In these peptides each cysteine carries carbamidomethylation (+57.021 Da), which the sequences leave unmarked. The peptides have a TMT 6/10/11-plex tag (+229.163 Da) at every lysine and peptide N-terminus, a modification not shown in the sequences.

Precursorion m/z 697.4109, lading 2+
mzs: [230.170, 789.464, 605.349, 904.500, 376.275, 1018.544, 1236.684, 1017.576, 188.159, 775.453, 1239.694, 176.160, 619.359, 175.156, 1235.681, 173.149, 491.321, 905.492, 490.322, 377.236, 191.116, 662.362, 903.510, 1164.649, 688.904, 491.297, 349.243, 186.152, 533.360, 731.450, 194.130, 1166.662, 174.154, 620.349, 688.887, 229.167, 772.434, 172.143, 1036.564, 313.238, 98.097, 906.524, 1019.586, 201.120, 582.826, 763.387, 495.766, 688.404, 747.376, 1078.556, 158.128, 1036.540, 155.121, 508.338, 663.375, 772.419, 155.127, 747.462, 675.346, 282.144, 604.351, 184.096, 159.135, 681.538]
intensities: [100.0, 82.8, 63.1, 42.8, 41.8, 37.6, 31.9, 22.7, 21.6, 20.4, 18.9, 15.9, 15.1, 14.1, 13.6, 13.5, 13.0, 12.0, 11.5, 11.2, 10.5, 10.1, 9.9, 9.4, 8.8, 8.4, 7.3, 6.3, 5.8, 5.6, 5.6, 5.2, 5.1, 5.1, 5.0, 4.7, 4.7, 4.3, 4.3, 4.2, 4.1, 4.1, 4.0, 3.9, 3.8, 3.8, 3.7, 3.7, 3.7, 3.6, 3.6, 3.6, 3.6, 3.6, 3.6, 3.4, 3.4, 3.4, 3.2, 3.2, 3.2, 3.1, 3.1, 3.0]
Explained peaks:
y1 +K: 376.275
y2 +D: 491.297
y3 +Q: 619.359
y5 +GL: 789.464
y6 +D: 904.500
y7 +I: 1017.576
b1 +F: 377.236
b2 +I: 490.322
b3 +D: 605.349
b4 +G: 662.362
b5 +L: 775.453
b6 +Q: 903.510
b7 +D: 1018.544
y5-NH3: 772.434
a1: 349.243
a5: 747.462
parent-H2O^2: 688.404
parent-NH3^2: 688.887
tag ion: 230.170
Sequences that fit:
1) FIDGLQDK (firm)
Modified residues: only the fixed ones | Formula: C58[13C]8H106N12[15N]2O18 | Protein: Nucleolar protein 56 (HaLaN_01415, A0A699YIN9) | Neutral mass: 1392.807 Da | Stretches of unproven order: none

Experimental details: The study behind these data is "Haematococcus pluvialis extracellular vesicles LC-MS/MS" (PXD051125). Sample conditions: organism: Haematococcus pluvialis; material: extracellular vesicles from culture medium; treatment: high light (350 µmol/m2/s) and sodium acetate (45 mM) stress; extract: exosome protein extraction kit, tryptic peptides; method: TMT labelling, HPLC fractionation, LC-MS/MS. Digestion was done with trypsin.